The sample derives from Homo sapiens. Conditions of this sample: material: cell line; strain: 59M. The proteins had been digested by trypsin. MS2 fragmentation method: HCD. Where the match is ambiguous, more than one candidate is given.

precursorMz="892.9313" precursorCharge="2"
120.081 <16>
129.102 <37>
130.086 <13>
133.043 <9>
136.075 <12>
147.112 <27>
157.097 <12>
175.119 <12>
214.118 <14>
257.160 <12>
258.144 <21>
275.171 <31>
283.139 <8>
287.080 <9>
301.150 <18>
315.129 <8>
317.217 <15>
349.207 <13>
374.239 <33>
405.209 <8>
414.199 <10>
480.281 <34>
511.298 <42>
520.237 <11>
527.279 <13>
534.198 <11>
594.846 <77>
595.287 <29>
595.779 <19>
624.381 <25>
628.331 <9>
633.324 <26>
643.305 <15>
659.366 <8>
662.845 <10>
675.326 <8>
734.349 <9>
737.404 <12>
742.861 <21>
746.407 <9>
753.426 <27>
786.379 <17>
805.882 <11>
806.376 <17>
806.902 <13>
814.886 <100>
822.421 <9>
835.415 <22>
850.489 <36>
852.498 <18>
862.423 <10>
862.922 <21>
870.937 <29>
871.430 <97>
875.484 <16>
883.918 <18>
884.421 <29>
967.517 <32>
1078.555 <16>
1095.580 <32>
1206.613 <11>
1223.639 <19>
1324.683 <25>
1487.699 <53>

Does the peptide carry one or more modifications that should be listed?
Yes, as follows: carbamylation on the N-terminus and carbamidomethylation on C4.

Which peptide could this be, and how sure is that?
1. [Carbamyl]-IGSC[Carbamidomethyl]TQQDVELHVQK (confidence 99%)

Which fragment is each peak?
814.886 → y14++
511.298 → y4
129.102 → a1
374.239 → y3
1095.580 → y9
967.517 → y8
275.171 → y2
884.421 → precursor-NH3++
753.426 → y6
147.112 → y1
624.381 → y5
1324.683 → y11
258.144 → y2-NH3
742.861 → y12++
1223.639 → y10
301.150 → b3
852.498 → y7
786.379 → y13++
806.376 → y14-NH3++
1078.555 → y9-NH3
214.118 → b2
130.086 → y1-NH3
157.097 → b1
257.160 → y2-H2O
1206.613 → y10-NH3
805.882 → y14-H2O++
662.845 → y11++
734.349 → y12-NH3++
133.043 → imm C(cam)
283.139 → b3-H2O

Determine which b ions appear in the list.
b1, b2 and b3.

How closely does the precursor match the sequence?
By calculation the m/z is 892.9334, which means an error of -2.4 ppm.